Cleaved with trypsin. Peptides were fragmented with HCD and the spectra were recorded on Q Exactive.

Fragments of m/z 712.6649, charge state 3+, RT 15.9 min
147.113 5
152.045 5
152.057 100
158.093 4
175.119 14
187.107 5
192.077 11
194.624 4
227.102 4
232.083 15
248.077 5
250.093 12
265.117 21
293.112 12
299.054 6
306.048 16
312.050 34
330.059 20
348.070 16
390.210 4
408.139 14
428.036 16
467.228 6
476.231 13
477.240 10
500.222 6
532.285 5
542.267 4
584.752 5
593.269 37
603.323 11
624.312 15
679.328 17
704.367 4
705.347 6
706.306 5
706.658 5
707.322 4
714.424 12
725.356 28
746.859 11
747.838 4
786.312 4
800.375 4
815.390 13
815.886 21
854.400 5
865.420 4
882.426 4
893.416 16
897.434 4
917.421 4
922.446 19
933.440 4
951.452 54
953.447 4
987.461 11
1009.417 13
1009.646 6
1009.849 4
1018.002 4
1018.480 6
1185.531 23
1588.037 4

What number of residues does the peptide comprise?
Residues: 18.

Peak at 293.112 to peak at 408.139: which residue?
Gap 115.027: aspartate (D), residue mass 115.027.

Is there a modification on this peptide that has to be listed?
No, none.

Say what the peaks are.
175.119  y_1
390.210  y_3
477.240  y_4
624.312  y_5
725.356  y_6
854.400  y_7
951.452  y_8
476.231  y_8++
746.859  y_13++
815.390  y_14++
922.446  y_16++
293.112  b_2
408.139  b_3
800.375  b_6
1185.531  b_10
593.269  b_10++
706.306  b_12++
158.093  y_1-NH3
933.440  y_8-H2O
467.228  y_8-H2O++
584.752  b_10-NH3++
747.838  b_13-H2O++
265.117  a_2
706.658  precursor-H2O+++
227.102  internal PE
815.886  y_14++ M+1

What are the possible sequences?
YEDVHRVNGDPETFSSQR
P(correct): 99%
Competing matches: none found

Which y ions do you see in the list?
y1, y3, y4, y5, y6, y7, y8, y13, y14 and y16.

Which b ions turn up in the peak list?
b2, b3, b6, b10 and b12.